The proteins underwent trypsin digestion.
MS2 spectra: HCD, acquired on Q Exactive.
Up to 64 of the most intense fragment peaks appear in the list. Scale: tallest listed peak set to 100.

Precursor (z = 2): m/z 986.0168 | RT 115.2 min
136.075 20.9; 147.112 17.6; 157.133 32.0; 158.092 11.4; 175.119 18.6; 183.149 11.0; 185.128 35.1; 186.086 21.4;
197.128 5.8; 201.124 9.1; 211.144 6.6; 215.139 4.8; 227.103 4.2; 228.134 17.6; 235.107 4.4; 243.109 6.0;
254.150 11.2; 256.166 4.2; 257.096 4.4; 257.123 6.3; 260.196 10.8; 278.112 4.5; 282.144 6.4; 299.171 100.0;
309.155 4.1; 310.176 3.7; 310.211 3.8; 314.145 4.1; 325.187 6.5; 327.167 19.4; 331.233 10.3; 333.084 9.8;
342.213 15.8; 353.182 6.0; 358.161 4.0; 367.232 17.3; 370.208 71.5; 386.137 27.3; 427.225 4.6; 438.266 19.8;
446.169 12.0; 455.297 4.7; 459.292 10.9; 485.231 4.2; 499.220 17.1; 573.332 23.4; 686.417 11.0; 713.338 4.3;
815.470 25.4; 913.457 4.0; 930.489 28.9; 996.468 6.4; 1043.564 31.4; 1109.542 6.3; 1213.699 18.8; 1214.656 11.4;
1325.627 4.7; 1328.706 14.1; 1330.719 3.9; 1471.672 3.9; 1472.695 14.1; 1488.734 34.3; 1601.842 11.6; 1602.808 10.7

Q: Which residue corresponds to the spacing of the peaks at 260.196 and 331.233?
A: The distance between the peaks is 71.037, which fits the residue mass of alanine (A), 71.037.

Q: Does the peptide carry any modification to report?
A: Yes. Mods: carbamidomethylation on C6.

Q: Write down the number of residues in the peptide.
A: A total of 18 residues.

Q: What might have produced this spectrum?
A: ALNALC[Carbamidomethyl]DGLIDELNQALK, high

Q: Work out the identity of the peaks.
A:
m/z 299.171: b3
m/z 370.208: b4
m/z 185.128: b2
m/z 1488.734: y13
m/z 157.133: a2
m/z 1043.564: y9
m/z 930.489: y8
m/z 573.332: y5
m/z 186.086: int(NA)
m/z 147.112: y1
m/z 228.134: int(LN)
m/z 342.213: a4
m/z 1328.706: y12
m/z 446.169: int(LC[Carbamidomethyl]DG)
m/z 158.092: int(NA-28)
m/z 686.417: y6
m/z 459.292: y4
m/z 260.196: y2
m/z 331.233: y3
m/z 333.084: int(C[Carbamidomethyl]DG)
m/z 282.144: b3-17
m/z 353.182: b4-17
m/z 243.109: int(NQ)
m/z 485.231: int(ELNQ)
m/z 314.145: int(NQA)
m/z 358.161: int(IDE)
m/z 913.457: y8-17